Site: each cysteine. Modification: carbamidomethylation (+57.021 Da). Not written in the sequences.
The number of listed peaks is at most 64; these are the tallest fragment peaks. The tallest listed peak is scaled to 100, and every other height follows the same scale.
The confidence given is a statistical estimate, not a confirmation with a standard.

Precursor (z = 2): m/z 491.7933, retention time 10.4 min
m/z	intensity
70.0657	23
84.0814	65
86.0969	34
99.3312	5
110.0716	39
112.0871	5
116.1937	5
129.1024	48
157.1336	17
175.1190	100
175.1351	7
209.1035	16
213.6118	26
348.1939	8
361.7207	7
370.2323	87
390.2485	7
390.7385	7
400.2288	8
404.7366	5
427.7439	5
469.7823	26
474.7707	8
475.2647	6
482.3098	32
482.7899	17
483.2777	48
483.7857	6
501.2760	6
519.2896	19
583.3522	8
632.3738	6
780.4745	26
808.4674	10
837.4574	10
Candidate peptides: {"KDRTPPIR": 0.99}
Chemical formula: C42H75N15O12; Monoisotopic mass: 981.5720 Da; Error: +0.1 ppm; Bond coverage: 6 of 7; Protein match: 40S ribosomal protein S26 (DPMN_188718, A0A9D4IAB1); Order not fixed by the main ion series: none
Annotated peaks: 70.0657 (P immonium); 84.0814 (K-17 immonium); 86.0969 (L/I immonium); 112.0871 (R-17 immonium); 175.1190 (y1); 348.1939 (b6^2+); 361.7207 (y6-17^2+); 370.2323 (y6^2+); 400.2288 (b3); 404.7366 (b7^2+); 427.7439 (y7^2+); 482.3098 (y4); 482.7899 (precursor-18^2+); 483.2777 (precursor-17^2+); 501.2760 (b4); 583.3522 (y5); 780.4745 (a7); 808.4674 (b7); 837.4574 (y7-17)

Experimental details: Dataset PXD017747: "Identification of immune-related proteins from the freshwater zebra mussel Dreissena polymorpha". Species sampled: Dreissena polymorpha. The digestion used trypsin. The spectra were recorded on Q Exactive HF.